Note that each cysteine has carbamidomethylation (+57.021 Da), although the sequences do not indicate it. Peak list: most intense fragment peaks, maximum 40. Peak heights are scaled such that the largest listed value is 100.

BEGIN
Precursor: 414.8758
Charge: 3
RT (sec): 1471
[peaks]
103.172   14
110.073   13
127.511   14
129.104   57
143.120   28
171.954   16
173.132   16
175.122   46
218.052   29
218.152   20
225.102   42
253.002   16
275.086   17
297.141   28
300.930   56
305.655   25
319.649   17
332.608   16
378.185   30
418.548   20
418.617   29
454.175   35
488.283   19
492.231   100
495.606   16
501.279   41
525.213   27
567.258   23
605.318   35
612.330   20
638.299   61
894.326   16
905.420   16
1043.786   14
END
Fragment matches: 218.152 [y2] | 378.185 [y3] | 492.231 [y4] | 605.318 [y5] | 905.420 [y8] | 567.258 [b5] | 638.299 [b6] | 319.649 [b6++] | 129.104 [y1-H2O] | 173.132 [a2] | 454.175 [internal SHND] | 110.073 [H immonium]
Proposed peptide: ISHNDALNCAK
Estimated confidence: almost certain
Alternatives: none found
Monoisotopic mass: 1241.5823 Da; Cleavages seen: 6 of 10; Protein: DNA mismatch repair protein MutS (mutS, A0A1D2LYB1); Residues: 195-205; Measured neutral mass: 1241.606 Da; Order not fixed by the main ion series: I1-H3, N4-D5, A10-K11

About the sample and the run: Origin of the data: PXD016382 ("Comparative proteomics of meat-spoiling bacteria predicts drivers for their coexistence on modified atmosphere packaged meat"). Recorded for this sample: material: bacterial cells; medium: meat simulation medium; time: exponential growth phase. Proteins were subjected to digestion with trypsin. Setup: Q Exactive HF-X, HCD.